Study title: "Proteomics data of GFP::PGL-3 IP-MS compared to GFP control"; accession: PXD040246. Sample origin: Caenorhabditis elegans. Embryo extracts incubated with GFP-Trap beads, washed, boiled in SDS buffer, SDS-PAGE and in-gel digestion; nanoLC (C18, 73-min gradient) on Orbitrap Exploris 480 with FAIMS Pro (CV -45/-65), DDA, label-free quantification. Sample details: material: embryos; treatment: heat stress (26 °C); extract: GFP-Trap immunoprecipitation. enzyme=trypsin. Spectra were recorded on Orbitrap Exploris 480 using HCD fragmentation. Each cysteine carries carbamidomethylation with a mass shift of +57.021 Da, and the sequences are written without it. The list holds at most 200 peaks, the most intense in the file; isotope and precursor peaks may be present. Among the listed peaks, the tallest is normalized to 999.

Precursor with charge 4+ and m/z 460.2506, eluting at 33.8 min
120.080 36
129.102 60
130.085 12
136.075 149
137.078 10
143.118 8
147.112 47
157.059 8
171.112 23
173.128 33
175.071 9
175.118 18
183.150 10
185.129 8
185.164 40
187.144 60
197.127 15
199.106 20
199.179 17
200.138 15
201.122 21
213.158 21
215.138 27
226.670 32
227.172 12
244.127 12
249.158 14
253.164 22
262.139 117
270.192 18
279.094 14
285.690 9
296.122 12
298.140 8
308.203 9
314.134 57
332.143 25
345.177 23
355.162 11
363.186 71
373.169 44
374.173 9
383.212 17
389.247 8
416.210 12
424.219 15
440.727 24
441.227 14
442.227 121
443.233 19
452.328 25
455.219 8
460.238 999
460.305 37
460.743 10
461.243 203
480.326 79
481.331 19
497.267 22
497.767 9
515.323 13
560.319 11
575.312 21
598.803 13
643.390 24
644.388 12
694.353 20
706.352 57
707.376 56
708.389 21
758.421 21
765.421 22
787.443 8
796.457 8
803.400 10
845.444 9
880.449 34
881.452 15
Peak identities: 147.112 = y1 | 765.421 = y6 | 383.212 = y6(2+) | 880.449 = y7 | 440.727 = y7(2+) | 497.267 = y8(2+) | 270.192 = b2 | 480.326 = b4 | 643.390 = b5 | 758.421 = b6 | 845.444 = b7 | 129.102 = y1-H2O | 130.085 = y1-NH3 | 253.164 = b2-NH3 | 175.118 = b3-H2O(2+) | 120.080 = imm F | 136.075 = imm Y | 137.078 = imm Y 13C | 441.227 = y7(2+) 13C | 481.331 = b4 13C | 497.767 = y8(2+) 13C | 644.388 = b5 13C | 881.452 = y7 13C
Peptide: LRPIYDSLDSQQFKK - firm, 99%
Mods: none
Elemental formula: C83H132N22O25
Theoretical neutral mass: 1836.9734 Da
Error: -0.1 ppm
Order not fixed by the main ion series: L1-R2, P3-I4, S10-K14